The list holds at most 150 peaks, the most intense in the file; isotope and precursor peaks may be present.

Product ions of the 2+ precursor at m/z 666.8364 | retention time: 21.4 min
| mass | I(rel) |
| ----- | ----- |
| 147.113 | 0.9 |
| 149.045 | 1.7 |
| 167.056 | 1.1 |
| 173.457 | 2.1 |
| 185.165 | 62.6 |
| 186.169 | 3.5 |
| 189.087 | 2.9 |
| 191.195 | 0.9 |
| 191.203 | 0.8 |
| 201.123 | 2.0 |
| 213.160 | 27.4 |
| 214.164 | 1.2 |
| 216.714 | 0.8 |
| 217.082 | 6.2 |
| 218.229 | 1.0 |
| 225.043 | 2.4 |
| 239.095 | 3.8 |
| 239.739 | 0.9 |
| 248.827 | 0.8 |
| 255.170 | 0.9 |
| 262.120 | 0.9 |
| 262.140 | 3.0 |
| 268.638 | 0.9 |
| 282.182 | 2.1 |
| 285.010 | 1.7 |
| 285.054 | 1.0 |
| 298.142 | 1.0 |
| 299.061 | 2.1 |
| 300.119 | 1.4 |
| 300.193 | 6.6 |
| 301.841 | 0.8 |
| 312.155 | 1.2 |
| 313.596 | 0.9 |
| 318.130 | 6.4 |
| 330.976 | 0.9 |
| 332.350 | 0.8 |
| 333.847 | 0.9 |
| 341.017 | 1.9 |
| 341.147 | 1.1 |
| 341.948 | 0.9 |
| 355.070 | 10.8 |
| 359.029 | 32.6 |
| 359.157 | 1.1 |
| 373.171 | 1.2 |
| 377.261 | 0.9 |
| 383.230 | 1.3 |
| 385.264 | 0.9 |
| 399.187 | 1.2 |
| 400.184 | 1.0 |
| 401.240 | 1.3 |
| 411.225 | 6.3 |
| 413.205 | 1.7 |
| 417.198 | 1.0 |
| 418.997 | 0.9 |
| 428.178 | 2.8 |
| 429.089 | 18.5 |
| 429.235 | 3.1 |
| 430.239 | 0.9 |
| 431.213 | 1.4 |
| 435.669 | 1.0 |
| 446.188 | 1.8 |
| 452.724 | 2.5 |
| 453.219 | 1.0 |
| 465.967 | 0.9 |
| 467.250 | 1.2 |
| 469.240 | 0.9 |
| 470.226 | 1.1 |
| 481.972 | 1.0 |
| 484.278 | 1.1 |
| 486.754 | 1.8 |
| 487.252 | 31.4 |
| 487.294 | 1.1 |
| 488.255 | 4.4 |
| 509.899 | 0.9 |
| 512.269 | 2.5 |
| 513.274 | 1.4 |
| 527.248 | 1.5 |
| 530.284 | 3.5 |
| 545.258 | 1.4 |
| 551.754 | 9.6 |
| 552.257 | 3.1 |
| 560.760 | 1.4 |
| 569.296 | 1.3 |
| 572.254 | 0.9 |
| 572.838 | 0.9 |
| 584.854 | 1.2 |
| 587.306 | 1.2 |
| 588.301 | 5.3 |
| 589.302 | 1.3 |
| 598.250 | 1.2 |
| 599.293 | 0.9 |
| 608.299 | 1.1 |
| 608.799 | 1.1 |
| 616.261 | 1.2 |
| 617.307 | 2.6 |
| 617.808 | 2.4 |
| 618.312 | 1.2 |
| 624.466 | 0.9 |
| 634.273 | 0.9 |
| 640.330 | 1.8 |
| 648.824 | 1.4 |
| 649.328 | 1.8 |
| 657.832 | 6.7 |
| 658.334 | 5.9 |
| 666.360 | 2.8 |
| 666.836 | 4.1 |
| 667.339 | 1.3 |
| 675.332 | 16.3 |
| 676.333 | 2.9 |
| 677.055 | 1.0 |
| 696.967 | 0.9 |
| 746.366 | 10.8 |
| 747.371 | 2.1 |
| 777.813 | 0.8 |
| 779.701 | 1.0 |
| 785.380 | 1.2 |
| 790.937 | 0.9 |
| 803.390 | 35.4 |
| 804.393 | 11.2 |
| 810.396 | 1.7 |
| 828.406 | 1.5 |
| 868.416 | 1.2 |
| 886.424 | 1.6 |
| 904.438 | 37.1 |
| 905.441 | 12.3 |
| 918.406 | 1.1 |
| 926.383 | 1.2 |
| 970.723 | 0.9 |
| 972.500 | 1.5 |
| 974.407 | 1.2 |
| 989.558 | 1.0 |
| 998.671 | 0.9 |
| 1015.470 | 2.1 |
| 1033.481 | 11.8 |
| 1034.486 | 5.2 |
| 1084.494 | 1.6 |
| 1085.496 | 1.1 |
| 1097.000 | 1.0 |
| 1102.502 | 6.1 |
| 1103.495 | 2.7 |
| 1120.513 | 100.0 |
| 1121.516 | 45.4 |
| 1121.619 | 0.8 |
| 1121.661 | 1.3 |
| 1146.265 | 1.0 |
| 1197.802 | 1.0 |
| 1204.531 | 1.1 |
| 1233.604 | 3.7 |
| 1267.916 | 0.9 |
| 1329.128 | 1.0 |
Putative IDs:
1. VISETGASTPQDK (confident)
Chemical formula: C55H93N15O23
Theoretical neutral mass: 1331.6569 Da
Precursor error: +1.0 ppm
Intensity explained: 77%
Bond coverage: 11 of 12
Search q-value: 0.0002
Taxon: Dehalococcoides mccartyi
Order taken from the database: P10-Q11
Peaks accounted for:
ion	m/z
y1	147.113
a2	185.165
a2 isotope	186.169
ST internal	189.087
IS internal	201.123
b2	213.160
b2 isotope	214.164
SE internal	217.082
y2	262.140
b3-H2O	282.182
SET-H2O internal	300.119
b3	300.193
SET internal	318.130
PQD internal	341.147
ETGA internal	359.157
y3-NH3	373.171
a4	401.240
b4-H2O	411.225
b4	429.235
b4 isotope	430.239
ISET internal	431.213
y9++	452.724
y4-H2O	469.240
y4-NH3	470.226
y4	487.252
y4 isotope	488.255
b5-H2O	512.269
b5-H2O isotope	513.274
b5	530.284
y11-H2O++	551.754
y11-H2O++ isotope	552.257
y11++	560.760
b6-H2O	569.296
b6	587.306
y5	588.301
y5 isotope	589.302
y12-H2O++	608.299
y12-H2O++ isotope	608.799
y12++	617.307
y12++ isotope	617.808
y12++ 2nd isotope	618.312
b7-H2O	640.330
precursor-H2O++	657.832
precursor-H2O++ isotope	658.334
precursor++	666.836
precursor++ isotope	667.339
y6	675.332
y6 isotope	676.333
y7	746.366
y7 isotope	747.371
y8-H2O	785.380
y8	803.390
y8 isotope	804.393
b9-H2O	828.406
y9-H2O	886.424
y9	904.438
y9 isotope	905.441
y10-H2O	1015.470
y10	1033.481
y10 isotope	1034.486
y11-H2O	1102.502
y11-H2O isotope	1103.495
y11	1120.513
y11 isotope	1121.516
y12	1233.604

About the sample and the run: Sample: Dehalococcoides mccartyi CBDB1. Experimental condition: strain: CBDB1; material: cells; medium: carbonate-buffered synthetic medium with acetate, hydrogen and 1,2,3-trichlorobenzene. Proteins were digested with trypsin.